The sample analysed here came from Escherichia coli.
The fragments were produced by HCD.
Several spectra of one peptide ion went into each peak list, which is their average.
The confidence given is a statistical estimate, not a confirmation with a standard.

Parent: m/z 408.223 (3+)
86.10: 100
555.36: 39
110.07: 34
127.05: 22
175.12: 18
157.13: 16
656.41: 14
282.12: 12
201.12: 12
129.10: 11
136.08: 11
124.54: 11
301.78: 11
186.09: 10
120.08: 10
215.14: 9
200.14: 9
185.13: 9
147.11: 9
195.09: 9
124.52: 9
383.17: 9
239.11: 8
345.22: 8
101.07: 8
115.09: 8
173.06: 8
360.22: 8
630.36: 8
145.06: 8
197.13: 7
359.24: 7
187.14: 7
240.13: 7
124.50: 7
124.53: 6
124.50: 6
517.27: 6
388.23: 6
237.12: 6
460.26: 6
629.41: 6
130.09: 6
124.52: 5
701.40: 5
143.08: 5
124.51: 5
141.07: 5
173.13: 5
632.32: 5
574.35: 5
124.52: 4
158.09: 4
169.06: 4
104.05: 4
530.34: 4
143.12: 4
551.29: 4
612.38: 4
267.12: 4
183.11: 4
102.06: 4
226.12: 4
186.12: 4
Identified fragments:
- immonium L/I, 86.10
- immonium H, 110.07
- a2, 145.06
- y1-NH3, 158.09
- b2, 173.06
- y1, 175.12
- internal-SGH, 282.12
- y3, 359.24
- internal-SGHT, 383.17
- y7-H2O^2, 388.23
- y9-H2O^2, 460.26
- y5, 555.36
- y6, 656.41
Rank 1: GDISGHTPVLAR
Confidence: almost certain, 99%
Elemental formula: C52H87N17O17
Theoretical neutral mass: 1221.6466 Da
Explained intensity: 42%
Backbone bonds with an ion: 5 of 11
Protein: GTP cyclohydrolase-2 (ribA, P0A7I7)
Protein positions: 38-49
Organism: Escherichia coli
Order not fixed by the main ion series: G1-D2, I3-H6, P8-V9, L10-A11